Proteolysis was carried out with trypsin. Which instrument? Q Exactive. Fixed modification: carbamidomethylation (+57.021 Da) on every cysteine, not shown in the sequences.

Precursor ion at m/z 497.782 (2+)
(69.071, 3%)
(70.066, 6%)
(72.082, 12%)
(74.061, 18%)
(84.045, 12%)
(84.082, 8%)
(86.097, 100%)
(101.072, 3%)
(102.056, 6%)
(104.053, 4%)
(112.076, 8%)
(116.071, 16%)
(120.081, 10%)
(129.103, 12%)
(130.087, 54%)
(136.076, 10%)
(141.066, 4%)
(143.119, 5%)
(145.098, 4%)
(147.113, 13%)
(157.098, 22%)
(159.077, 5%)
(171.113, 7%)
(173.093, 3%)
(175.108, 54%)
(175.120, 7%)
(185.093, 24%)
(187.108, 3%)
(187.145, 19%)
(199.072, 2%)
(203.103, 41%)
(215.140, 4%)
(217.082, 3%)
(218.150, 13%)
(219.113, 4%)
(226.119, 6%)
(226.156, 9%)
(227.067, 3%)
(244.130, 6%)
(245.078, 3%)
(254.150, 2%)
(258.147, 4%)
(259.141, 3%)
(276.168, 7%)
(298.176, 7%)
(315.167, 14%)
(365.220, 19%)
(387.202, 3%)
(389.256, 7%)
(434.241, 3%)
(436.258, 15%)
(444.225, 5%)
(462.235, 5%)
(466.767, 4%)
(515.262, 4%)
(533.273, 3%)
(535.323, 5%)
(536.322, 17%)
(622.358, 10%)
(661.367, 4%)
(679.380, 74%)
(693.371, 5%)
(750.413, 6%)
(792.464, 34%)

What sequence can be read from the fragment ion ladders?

The precursor at m/z 497.782 with charge 2+ has a neutral mass of 993.549 Da.

y series, C-terminal residue first, counted from water plus a proton (19.018):
y1 147.113: +128.095 = K
y2 218.150: +71.037 = A
y3 365.220: +147.070 = F
y4 436.258: +71.038 = A
y5 535.323: +99.065 = V
y6 622.358: +87.035 = S
y7 679.380: +57.022 = G
y8 792.464: +113.084 = L/I
End of the y ladder to MH+: 202.09 = possibly A + M, or T + T

These steps get as far as <gap 202.09>LGSVAFAK, leaving the gaps open. L stands for leucine or isoleucine, which have the same mass.

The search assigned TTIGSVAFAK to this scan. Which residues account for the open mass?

202.09: TT, 202.095 by calculation
Total: 993.549 Da calculated, 993.549 Da from the precursor.

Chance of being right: 0.99
Fragment ions: 86.10: imm L/I, 679.38: y7, 130.09: y1-NH3, 175.11: a2, 203.10: b2, 792.46: y8, 185.09: b2-H2O, 187.15: internal TI-CO, 365.22: y3, 74.06: a1, 436.26: y4, 315.17: internal GSVA, 147.11: y1, 218.15: y2, 72.08: imm V, 129.10: y1-H2O, 622.36: y6, 120.08: imm F, 84.08: imm K-NH3, 298.18: b3-H2O, 171.11: internal IG, 226.12: internal GSV-H2O, 244.13: internal GSV, 535.32: y5, 143.12: internal IG-CO, 258.15: internal IGS, 661.37: y7-H2O, 219.11: internal AF, 215.14: internal TI, 187.11: internal SV